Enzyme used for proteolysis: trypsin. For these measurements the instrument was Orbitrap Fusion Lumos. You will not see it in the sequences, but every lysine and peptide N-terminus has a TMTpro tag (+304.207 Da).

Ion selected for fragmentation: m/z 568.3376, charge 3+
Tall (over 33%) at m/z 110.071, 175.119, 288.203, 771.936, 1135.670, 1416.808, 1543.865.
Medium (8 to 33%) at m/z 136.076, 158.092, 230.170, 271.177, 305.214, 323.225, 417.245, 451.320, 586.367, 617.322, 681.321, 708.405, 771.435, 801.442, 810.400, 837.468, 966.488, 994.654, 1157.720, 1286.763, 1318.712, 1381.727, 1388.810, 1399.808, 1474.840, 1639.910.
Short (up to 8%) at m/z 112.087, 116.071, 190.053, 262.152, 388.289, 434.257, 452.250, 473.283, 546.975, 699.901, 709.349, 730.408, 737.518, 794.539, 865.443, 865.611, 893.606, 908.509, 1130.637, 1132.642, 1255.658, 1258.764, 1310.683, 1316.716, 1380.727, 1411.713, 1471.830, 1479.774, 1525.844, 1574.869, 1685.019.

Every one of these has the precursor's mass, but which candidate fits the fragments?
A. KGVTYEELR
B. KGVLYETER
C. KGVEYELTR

A fits best. The b and y ions that match come to 13 for A, 6 for B and 6 for C.

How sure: confident
Assigned peaks: Imm-R-NH3 112.087; Imm-Y 136.076; y1-NH3 158.092; y1 175.119; y2-NH3 271.177; y2 288.203; cleaved tag 305.214; y3 417.245; b7²⁺ 708.405; y5 709.349; b1 737.518; b2 794.539; y6 810.400; a3 865.611; b3 893.606; y8 966.488; b4 994.654; b5 1157.720; a6 1258.764; b6 1286.763